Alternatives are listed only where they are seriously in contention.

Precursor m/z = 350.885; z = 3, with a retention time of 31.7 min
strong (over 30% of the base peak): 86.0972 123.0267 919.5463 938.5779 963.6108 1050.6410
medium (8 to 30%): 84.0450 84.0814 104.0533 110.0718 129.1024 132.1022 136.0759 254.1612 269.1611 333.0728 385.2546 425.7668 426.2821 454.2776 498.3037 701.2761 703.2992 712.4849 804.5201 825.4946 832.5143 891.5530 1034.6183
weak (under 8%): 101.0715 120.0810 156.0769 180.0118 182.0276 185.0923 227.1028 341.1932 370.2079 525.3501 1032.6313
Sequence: SPRIVKTHL
Match confidence: very high
PTMs: none | Calculated mass: 1049.6346 Da | Intensity explained: 52% | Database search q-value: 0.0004 | Order taken from the database: none
Peak labels: 132.1022: y1 | 269.1611: y2 | 370.2079: y3 | 498.3037: y4 | 963.6108: y8 | 185.0923: b2 | 341.1932: b3 | 454.2776: b4 | 919.5463: b8 | 426.2821: a4 | 891.5530: a8 | 1050.6410: p | 84.0814: immonium K-NH3 | 86.0972: immonium L/I | 110.0718: immonium H

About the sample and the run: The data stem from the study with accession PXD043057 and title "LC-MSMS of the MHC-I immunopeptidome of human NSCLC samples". Origin (species): Homo sapiens. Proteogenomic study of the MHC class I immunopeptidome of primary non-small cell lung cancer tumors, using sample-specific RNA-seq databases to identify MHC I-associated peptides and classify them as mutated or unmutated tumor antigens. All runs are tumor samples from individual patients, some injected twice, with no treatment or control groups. Sample details: material: lung tumor tissue; clinical group: non-small cell lung carcinoma; extract: MHC class I immunoprecipitation (W6/32), eluted peptides. The peptides under study were measured in the absence of a protease digestion step. These spectra were measured on orbitrap.